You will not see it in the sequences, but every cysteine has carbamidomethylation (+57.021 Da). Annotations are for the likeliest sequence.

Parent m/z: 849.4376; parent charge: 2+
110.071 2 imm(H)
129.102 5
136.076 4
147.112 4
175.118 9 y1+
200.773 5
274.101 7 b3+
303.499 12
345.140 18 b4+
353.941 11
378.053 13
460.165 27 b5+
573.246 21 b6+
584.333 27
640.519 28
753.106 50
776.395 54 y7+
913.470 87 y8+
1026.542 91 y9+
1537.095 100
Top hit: [Formyl]-STGADLVIHTAGPFQR (probable)
Mods: formylation on the N-terminus
Calculated mass: 1696.8533 Da
Precursor error: +4.3 ppm
Share of listed intensity explained: 55%
Protein: Saccharopine dehydrogenase NADP binding domain-containing protein (CHLRE_16g666050v5, A8JF72)
Organism: Chlamydomonas reinhardtii
Residues whose order the peaks leave open: S1-G3, T10-Q15

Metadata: Sample organism: Chlamydomonas reinhardtii. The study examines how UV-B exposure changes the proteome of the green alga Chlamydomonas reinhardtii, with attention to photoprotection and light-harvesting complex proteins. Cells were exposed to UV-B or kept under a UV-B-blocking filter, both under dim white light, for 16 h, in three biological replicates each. Experimental condition: material: cells, membrane-enriched pellet; treatment: UV-B; time: 16 h; medium: High Salt Medium. Cleaved with trypsin. Data were collected on Q Exactive HF.